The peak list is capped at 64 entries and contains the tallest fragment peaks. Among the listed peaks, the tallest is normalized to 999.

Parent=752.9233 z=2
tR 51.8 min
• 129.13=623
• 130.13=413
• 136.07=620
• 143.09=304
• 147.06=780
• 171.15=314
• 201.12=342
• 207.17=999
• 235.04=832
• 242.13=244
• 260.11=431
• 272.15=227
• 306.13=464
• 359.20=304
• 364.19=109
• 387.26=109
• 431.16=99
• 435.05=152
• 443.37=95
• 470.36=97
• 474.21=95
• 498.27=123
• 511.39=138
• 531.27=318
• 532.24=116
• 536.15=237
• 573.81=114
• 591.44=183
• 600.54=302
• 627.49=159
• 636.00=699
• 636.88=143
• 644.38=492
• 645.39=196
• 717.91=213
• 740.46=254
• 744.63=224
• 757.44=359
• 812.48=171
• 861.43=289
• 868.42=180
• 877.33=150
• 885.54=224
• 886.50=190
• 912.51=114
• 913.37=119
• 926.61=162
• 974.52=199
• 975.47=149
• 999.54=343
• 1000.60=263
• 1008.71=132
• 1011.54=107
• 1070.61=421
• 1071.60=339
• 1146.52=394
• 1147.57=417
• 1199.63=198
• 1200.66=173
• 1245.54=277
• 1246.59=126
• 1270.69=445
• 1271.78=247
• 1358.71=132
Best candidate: AYAEANKILGDVIK (very strong, 99%)
Mods: none
Theoretical neutral mass: 1503.8297 Da
Bonds covered: 12 of 13
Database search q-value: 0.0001
Precursor neutral mass: 1503.832 Da
Residues whose order the peaks leave open: A1-Y2
Interpreted peaks: 129.13: y1-H2O, 136.07: immonium Y, 147.06: y1, 207.17: a2, 235.04: b2, 242.13: y2-H2O, 260.11: y2, 306.13: b3, 359.20: y3, 431.16: b8++, 435.05: b4, 443.37: y8++, 474.21: y4, 531.27: y5, 532.24: y5 isotope, 573.81: b11++, 591.44: y11-H2O++, 600.54: y11++, 636.00: y12++, 644.38: y6, 645.39: y6 isotope, 740.46: y7-NH3, 757.44: y7, 861.43: b8, 885.54: y8, 974.52: b9, 975.47: b9 isotope, 999.54: y9, 1000.60: y9 isotope, 1070.61: y10, 1071.60: y10 isotope, 1146.52: b11, 1199.63: y11, 1200.66: y11 isotope, 1245.54: b12, 1246.59: b12 isotope, 1270.69: y12, 1271.78: y12 isotope, 1358.71: b13

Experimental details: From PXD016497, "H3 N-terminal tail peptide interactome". Origin (species): Xenopus laevis. Experimental condition: material: egg extract; extract: biotinylated H3.3 N-terminal tail peptide pull-down, streptavidin beads. The digestion used trypsin. The measurements used Orbitrap Fusion as the mass spectrometer and HCD for fragmentation. Fragments were measured at unit resolution, so match them within 0.5 m/z.